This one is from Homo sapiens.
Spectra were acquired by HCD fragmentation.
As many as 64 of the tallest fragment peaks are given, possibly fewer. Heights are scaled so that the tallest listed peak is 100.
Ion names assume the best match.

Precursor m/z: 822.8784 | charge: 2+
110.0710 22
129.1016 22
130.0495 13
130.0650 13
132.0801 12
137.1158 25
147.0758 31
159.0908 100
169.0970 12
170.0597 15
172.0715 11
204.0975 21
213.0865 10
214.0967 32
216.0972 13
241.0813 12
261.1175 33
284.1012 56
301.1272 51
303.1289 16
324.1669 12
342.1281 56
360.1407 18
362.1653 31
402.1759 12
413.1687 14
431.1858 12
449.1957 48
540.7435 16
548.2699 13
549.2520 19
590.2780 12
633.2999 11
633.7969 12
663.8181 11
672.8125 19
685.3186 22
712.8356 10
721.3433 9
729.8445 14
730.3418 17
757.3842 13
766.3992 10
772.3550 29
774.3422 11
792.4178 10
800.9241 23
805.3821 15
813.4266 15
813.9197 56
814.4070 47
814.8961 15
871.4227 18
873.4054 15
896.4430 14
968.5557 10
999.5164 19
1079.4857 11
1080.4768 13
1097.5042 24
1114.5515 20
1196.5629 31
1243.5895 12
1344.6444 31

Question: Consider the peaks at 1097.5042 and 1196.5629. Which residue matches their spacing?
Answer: Subtraction gives 99.0587, which matches the residue mass of valine (V) (99.0684).

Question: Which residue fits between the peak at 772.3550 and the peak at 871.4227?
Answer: The gap is 99.0677, which matches valine (V), residue mass 99.0684.

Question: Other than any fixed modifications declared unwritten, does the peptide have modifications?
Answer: Negative.

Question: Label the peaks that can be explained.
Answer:
m/z 147.0758: y2
m/z 204.0975: y3
m/z 261.1175: y4
m/z 362.1653: y5
m/z 449.1957: y6
m/z 548.2699: y7
m/z 685.3186: y8
m/z 772.3550: y9
m/z 871.4227: y10
m/z 999.5164: y11
m/z 1114.5515: y12
m/z 1243.5895: y13
m/z 1344.6444: y14
m/z 672.8125: y14^2
m/z 729.8445: y15^2
m/z 301.1272: b2
m/z 402.1759: b3
m/z 774.3422: b6
m/z 873.4054: b7
m/z 1097.5042: b9
m/z 549.2520: b9^2
m/z 1196.5629: b10
m/z 721.3433: b13^2
m/z 431.1858: y6-H2O
m/z 663.8181: y14-H2O^2
m/z 284.1012: b2-NH3
m/z 1079.4857: b9-H2O
m/z 1080.4768: b9-NH3
m/z 540.7435: b9-NH3^2
m/z 590.2780: b10-NH3^2
m/z 633.2999: b11-H2O^2
m/z 633.7969: b11-NH3^2
m/z 712.8356: b13-NH3^2
m/z 172.0715: int. GGG
m/z 216.0972: int. NT
m/z 303.1289: int. STGG
m/z 324.1669: int. VSH
m/z 110.0710: imm. H
m/z 159.0908: imm. W
m/z 730.3418: y15^2 13C

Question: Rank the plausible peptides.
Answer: WNTEDKVSHVSTGGGA
Estimated confidence: 99%
Competing matches: none in contention

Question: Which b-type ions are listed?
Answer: b2, b3, b6, b7, b9, b10 and b13.

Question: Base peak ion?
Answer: The peak at m/z 159.0908 is the ion imm. W, which here means the immonium ion of tryptophan.

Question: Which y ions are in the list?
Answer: y2, y3, y4, y5, y6, y7, y8, y9, y10, y11, y12, y13, y14 and y15.

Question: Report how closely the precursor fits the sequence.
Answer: m/z (calc) = 822.8843; error = -7.1 ppm.